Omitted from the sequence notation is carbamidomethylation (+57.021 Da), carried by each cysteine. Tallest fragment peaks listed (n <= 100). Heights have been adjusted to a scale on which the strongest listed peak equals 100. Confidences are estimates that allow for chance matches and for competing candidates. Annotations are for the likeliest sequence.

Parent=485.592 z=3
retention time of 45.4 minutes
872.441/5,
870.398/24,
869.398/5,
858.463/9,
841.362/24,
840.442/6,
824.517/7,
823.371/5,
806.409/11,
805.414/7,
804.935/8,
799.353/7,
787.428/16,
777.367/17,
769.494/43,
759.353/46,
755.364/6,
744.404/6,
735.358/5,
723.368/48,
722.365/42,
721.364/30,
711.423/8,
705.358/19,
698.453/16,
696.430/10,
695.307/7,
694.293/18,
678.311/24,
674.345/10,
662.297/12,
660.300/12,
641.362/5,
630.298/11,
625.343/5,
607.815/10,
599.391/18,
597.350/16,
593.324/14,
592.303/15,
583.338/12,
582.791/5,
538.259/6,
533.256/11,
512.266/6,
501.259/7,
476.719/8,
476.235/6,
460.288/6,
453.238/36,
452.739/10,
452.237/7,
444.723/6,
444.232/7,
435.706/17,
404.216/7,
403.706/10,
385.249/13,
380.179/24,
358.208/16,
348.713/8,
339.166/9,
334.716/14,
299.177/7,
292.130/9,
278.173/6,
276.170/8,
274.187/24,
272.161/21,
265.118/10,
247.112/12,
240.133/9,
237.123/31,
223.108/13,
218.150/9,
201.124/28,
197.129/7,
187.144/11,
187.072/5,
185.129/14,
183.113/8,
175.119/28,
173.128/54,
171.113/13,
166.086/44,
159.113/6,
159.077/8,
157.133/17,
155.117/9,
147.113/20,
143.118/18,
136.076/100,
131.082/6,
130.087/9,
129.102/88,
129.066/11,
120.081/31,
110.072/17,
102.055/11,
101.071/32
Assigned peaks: y1 = 147.11; y2 = 218.15; y4 = 404.22; y5 = 533.26; y6 = 662.30; y7 = 759.35; y7++ = 380.18; y8 = 872.44; b5 = 583.34; b6 = 696.43; b6++ = 348.71; y1-H2O = 129.10; y1-NH3 = 130.09; y2-NH3 = 201.12; y9-H2O++ = 501.26; imm(E) = 102.06; imm(H) = 110.07; imm(F) = 120.08
Proposed peptides:
* VKAHFLPEEGEAK | 0.99
Mods: none
Theoretical neutral mass: 1453.7565 Da
Share of listed intensity explained: 22%
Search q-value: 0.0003
Measured neutral mass: 1453.754 Da

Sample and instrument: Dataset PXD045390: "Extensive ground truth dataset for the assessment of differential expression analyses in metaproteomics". Proteins were subjected to digestion with trypsin. Spectra from Orbitrap Exploris 480, fragmentation method HCD.